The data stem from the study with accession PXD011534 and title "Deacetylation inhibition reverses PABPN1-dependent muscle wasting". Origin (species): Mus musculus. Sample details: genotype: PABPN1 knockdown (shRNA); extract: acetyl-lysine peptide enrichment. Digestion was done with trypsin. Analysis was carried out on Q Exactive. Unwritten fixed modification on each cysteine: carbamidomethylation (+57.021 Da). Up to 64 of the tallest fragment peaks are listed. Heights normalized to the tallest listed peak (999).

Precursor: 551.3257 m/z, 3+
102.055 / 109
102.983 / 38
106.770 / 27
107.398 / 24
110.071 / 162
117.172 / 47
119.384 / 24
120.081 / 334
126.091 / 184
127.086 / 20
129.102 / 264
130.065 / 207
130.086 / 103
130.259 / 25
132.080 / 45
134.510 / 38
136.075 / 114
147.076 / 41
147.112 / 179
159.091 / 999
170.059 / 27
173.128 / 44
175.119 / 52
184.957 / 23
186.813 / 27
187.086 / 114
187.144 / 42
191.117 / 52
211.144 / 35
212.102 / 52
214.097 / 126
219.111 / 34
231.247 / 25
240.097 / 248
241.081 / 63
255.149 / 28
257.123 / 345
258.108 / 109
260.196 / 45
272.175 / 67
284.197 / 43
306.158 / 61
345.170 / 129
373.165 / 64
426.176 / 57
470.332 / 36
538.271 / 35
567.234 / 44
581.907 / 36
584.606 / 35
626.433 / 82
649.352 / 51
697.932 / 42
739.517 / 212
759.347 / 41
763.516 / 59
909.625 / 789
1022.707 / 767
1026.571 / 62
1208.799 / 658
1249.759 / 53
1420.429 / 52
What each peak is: 159.091 = immonium W, 909.625 = y7, 1022.707 = y8, 129.102 = y1-18, 240.097 = b2-18, 739.517 = y6, 126.091 = immonium K(ac)-17, 147.112 = y1, 345.170 = WW-28 internal, 102.055 = a1, 258.108 = b2, 130.086 = y1-17, 626.433 = y5, 373.165 = WW internal, 241.081 = b2-17, 426.176 = b3-18, 260.196 = y2, 284.197 = LK(+42.01) internal, 187.144 = y3^2+, 697.932 = y10^2+, 470.332 = y4, 211.144 = PI internal
Best match: EQWWLK(+42.01)LRPILK
Match confidence: almost certain, 99%
Mods: acetylation on K6 | Calculated mass: 1650.9610 Da | Bonds covered: 9 of 11 | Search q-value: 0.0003 | Protein match: ATP-dependent 6-phosphofructokinase, muscle type (Pfkm, P47857) | Organism: Mus musculus | Residues the ladder does not order: E1-Q2